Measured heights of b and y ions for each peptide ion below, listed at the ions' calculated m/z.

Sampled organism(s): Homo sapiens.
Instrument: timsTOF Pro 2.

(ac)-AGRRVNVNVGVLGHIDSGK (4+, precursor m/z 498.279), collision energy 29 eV
204.134	21 y2+
291.166	55 y3+
328.672	50 y6++
348.699	46 b6++
357.182	57 y7++
398.233	34 b7++
406.193	54 y4+
413.725	57 y8++
455.254	86 b8++
491.769	40 y10++
519.277	48 y5+
533.299	81 b10++
541.304	53 y11++
582.347	33 b5+
582.833	100 b11++
639.375	41 b12++
656.336	61 y6+
667.886	59 b13++
696.390	54 b6+
713.358	23 y7+
736.416	41 b14++
795.458	33 b7+
826.442	38 y8+
909.501	8 b8+
910.516	42 y17++
982.532	21 y10+
1065.591	30 b10+
1164.660	22 b11+
1334.765	19 b13+

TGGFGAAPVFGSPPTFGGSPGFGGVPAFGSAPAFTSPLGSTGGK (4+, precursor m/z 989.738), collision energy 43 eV
358.701	100 y8++
491.225	64 b6+
506.257	32 y6+
562.262	26 b7+
610.320	100 y13++
645.838	72 y14++
659.315	44 b8+
716.394	47 y8+
758.383	38 b9+
791.399	18 y17++
803.426	99 y9+
875.444	62 y19++
904.473	62 y10+
905.452	46 b10+
924.978	21 y20++
962.473	38 b11+
982.000	50 y22++
1049.505	26 b12+
1051.542	55 y11+
1084.045	62 y24++
1122.579	52 y12+
1132.571	71 y25++
1146.558	38 b13+
1219.632	85 y13+
1290.669	37 y14+
1344.658	35 b15+
1434.722	40 y16+
1491.727	34 b16+
1581.791	38 y17+
1692.802	47 b19+

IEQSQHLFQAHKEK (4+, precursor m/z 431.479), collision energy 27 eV
271.158	12 y4++
276.155	78 y2+
362.175	14 b6++
404.250	49 y3+
444.240	53 y7++
500.782	5 y8++
541.309	64 y4+
569.312	58 y9++
586.283	100 b5+
612.346	38 y5+
660.328	53 b11++
676.857	64 y11++
723.342	47 b6+
740.405	32 y6+
887.473	64 y7+
983.495	43 b8+
1000.557	53 y8+
1137.616	45 y9+

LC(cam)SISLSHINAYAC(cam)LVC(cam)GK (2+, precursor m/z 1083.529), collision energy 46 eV
364.165	65 y3+
736.348	100 y6+
898.445	72 b8+
1359.673	20 b12+
1492.703	69 y13+

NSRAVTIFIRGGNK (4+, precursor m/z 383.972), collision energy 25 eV
315.172	93 b6++
322.696	63 y6++
358.183	44 b3+
375.199	36 y4+
396.230	64 y7++
429.220	43 b4+
452.772	100 y8++
528.289	37 b5+
629.337	34 b6+
644.384	31 y6+
791.452	26 y7+
904.536	21 y8+

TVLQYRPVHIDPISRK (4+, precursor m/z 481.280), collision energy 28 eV
300.695	23 y5++
358.208	24 y6++
390.246	13 y3+
483.280	21 y8++
503.330	13 y4+
600.383	100 y5+
659.391	21 y11++
661.864	30 b11++
715.410	33 y6+
740.923	20 y12++
828.494	16 y7+
861.494	22 y14++
965.553	10 y8+

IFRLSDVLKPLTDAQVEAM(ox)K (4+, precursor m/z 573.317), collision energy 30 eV
297.152	99 y5++
366.706	55 b6++
494.228	68 y4+
585.356	100 b10++
593.296	91 y5+
732.404	49 b6+
749.935	78 b13++
831.472	51 b7+
944.556	80 b8+

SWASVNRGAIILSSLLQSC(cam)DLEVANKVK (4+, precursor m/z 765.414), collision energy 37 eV
274.119	86 b2+
345.156	36 b3+
374.276	50 y3+
429.714	67 b8++
432.188	26 b4+
450.779	60 y8++
465.233	56 b9++
488.319	58 y4+
521.775	45 b10++
559.356	88 y5+
588.308	40 y10++
631.824	45 y11++
634.859	46 b12++
645.299	4 b6+
658.425	53 y6+
695.853	50 y12++
752.395	50 y13++
787.467	32 y7+
801.400	50 b7+
808.937	21 y14++
852.453	56 y15++
895.969	100 y16++
900.551	63 y8+
929.459	15 b9+
942.521	32 b18++
952.512	77 y17++
1009.054	37 y18++
1015.578	29 y9+
1042.543	67 b10+
1065.596	58 y19++
1101.114	45 y20++
1129.625	17 y21++
1155.627	47 b11+
1175.609	17 y10+
1207.675	26 y22++
1262.641	14 y11+
1357.747	21 y25++
1390.699	49 y12+

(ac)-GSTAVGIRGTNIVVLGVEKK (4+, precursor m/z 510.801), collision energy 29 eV
275.208	24 y2+
337.216	33 y6++
404.250	48 y3+
503.319	30 y4+
528.775	100 b11++
560.340	72 y5+
585.317	37 b12++
600.372	51 y11++
628.882	11 y12++
634.852	46 b13++
673.424	60 y6+
684.386	67 b14++
740.928	26 b15++
769.438	33 b16++
772.493	23 y7+
871.561	43 y8+

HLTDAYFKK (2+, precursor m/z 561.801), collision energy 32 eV
251.150	67 b2+
275.208	69 y2+
352.198	59 b3+
422.276	100 y3+
467.225	38 b4+
538.262	37 b5+
585.340	96 y4+
656.377	40 y5+
701.325	38 b6+
771.404	50 y6+
848.394	53 b7+
872.451	99 y7+
976.489	32 b8+
985.535	61 y8+

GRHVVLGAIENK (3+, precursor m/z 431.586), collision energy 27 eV
261.156	36 y2+
351.189	77 b3+
360.219	63 b7++
390.198	22 y3+
395.738	48 b8++
450.257	100 b4+
503.282	40 y4+
549.326	70 b5+
574.320	49 y5+
631.341	67 y6+
662.410	52 b6+
719.431	34 b7+
744.425	38 y7+
790.468	35 b8+
843.493	21 y8+
1032.595	34 b10+